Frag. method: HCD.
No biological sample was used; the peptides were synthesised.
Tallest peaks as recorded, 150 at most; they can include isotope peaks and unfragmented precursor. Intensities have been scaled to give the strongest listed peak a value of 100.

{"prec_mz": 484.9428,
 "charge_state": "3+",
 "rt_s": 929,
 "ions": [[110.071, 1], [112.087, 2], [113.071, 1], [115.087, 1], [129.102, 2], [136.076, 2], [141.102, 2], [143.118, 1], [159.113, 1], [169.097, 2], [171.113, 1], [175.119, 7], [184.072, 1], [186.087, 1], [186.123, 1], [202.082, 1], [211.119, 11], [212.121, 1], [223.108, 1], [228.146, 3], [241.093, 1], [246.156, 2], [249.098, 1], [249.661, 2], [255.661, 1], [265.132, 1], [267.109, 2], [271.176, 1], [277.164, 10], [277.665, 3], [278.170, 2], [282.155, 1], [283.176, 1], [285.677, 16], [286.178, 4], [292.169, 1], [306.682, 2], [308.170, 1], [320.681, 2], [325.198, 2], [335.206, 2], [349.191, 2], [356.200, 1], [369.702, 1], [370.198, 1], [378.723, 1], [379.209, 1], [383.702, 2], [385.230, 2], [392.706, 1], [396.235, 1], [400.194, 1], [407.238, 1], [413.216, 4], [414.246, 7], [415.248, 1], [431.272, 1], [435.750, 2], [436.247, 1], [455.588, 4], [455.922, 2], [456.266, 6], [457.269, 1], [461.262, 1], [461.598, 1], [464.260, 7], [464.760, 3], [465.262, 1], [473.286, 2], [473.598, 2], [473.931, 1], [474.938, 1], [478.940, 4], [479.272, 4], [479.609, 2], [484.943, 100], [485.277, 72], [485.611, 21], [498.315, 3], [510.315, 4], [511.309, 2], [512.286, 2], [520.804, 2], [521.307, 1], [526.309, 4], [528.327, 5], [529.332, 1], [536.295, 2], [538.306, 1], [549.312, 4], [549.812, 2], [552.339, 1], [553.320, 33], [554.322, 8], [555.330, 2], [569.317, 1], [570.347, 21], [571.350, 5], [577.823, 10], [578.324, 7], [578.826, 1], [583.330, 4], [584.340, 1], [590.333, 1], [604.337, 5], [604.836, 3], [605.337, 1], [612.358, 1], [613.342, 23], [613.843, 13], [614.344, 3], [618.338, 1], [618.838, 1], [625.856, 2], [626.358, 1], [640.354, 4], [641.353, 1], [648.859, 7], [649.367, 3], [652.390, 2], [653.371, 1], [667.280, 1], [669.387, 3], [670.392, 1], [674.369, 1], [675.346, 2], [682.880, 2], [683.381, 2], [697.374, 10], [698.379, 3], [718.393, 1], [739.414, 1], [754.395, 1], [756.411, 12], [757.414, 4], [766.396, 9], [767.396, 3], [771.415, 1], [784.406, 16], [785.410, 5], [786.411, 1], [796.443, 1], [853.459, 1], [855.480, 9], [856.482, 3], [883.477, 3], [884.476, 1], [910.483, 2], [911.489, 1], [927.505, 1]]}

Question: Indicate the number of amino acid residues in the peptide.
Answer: It has 16 residues.

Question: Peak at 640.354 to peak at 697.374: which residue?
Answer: It works out to 57.020, which fits glycine (G) (residue mass 57.021).

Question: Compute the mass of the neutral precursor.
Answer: Take the m/z, subtract 1.00728, multiply what remains by 3, and you get 1451.807 Da.

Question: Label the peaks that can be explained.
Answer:
175.119  y1+
246.156  y2+
570.347  y5+
285.677  y5++
378.723  y7++
407.238  y8++
435.750  y9++
927.505  y10+
464.260  y10++
520.804  y11++
549.312  y12++
577.823  y13++
613.342  y14++
461.262  y15+++
228.146  b2+
356.200  b4+
526.309  b6+
583.330  b7+
292.169  b7++
640.354  b8+
320.681  b8++
697.374  b9+
349.191  b9++
784.406  b10+
392.706  b10++
883.477  b11+
604.337  b14++
385.230  y3-NH3+
456.266  y4-NH3+
553.320  y5-NH3+
277.164  y5-NH3++
652.390  y6-NH3+
739.414  y7-NH3+
796.443  y8-NH3+
853.459  y9-NH3+
910.483  y10-NH3+
512.286  y11-NH3++
682.880  y15-NH3++
211.119  b2-NH3+
282.155  b3-NH3+
766.396  b10-H2O+
383.702  b10-H2O++
498.315  a6+
612.358  a8+
756.411  a10+
855.480  a11+
478.940  precursor-H2O+++
484.943  precursor+++
141.102  PA-CO internal
143.118  GL-CO internal
169.097  PA internal
171.113  GL internal
184.072  GGS-H2O internal
186.087  AGG internal
202.082  GGS internal
325.198  PAR internal
396.235  PARA internal
112.087  Imm-R-NH3
212.121  b2-NH3+ isotope
277.665  y5-NH3++ isotope
286.178  y5++ isotope
457.269  y4-NH3+ isotope
461.598  y15+++ isotope
464.760  y10++ isotope
465.262  y10++ 2nd isotope
479.272  precursor-H2O+++ isotope
479.609  precursor-H2O+++ 2nd isotope
485.277  precursor+++ isotope
485.611  precursor+++ 2nd isotope
521.307  y11++ isotope
549.812  y12++ isotope
554.322  y5-NH3+ isotope
555.330  y5-NH3+ 2nd isotope
571.350  y5+ isotope
578.324  y13++ isotope
578.826  y13++ 2nd isotope
604.836  b14++ isotope
605.337  b14++ 2nd isotope
613.843  y14++ isotope
614.344  y14++ 2nd isotope
641.353  b8+ isotope
683.381  y15-NH3++ isotope
698.379  b9+ isotope
757.414  a10+ isotope
767.396  b10-H2O+ isotope
785.410  b10+ isotope
786.411  b10+ 2nd isotope
856.482  a11+ isotope
884.476  b11+ isotope
911.489  y10-NH3+ isotope

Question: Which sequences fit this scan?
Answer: ARAGGLGGGSVPARAR
ID confidence: 0.99
Runners-up: none